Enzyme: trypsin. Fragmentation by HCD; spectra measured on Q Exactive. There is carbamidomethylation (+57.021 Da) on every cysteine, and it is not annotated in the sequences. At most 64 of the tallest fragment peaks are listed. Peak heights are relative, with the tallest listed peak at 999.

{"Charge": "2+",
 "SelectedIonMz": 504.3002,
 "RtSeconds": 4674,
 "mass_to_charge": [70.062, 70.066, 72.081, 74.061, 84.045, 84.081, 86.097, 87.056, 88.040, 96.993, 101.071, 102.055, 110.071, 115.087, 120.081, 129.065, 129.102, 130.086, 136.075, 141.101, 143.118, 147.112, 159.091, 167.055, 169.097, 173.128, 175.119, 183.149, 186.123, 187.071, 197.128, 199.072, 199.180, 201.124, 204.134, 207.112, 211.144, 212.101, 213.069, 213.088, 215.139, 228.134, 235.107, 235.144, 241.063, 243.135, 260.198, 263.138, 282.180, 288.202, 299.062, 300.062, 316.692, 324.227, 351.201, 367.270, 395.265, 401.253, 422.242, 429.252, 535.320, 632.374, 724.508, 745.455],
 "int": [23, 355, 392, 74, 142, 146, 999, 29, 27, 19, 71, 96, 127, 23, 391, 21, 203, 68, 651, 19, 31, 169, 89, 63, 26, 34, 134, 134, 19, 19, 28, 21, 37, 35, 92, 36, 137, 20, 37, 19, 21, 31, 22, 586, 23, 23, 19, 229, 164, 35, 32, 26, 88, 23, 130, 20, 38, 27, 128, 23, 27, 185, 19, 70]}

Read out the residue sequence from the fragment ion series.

The precursor's neutral mass is 1006.586 Da, given m/z 504.3002 and charge 2+.

Series: y; read from: C-terminus; start: water plus a proton (19.018):
y1 147.112: +128.094 = K
y2 204.134: +57.022 = G
y3 351.201: +147.067 = F
y4 422.242: +71.041 = A
y5 535.320: +113.078 = L/I
y6 632.374: +97.054 = P
y7 745.455: +113.081 = L/I
Between the last y ion and the whole peptide (MH+): 262.14 = a gap that fits V + Y (order open)

Sequence with mass gaps: <gap 262.14>LPLAFGK. L is written for L/I.

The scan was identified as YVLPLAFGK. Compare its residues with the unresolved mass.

262.14: YV, 262.132 by calculation
Peptide mass: 1006.585 Da (calculated).

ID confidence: 99%
Fragment matches: L/I immonium (86.097); Y immonium (136.075); a2 (235.144); V immonium (72.081); F immonium (120.081); P immonium (70.066); b2 (263.138); y1-H2O (129.102); y6 (632.374); y1 (147.112); internal PLA (282.180); K-NH3 immonium (84.081); internal LP (211.144); internal LP-CO (183.149); y3 (351.201); y4 (422.242); y2 (204.134); y6^2 (316.692); y7 (745.455); y1-NH3 (130.086); internal LPLA (395.265); y5 (535.320); internal PLAF (429.252); internal LPL (324.227); y2-H2O (186.123)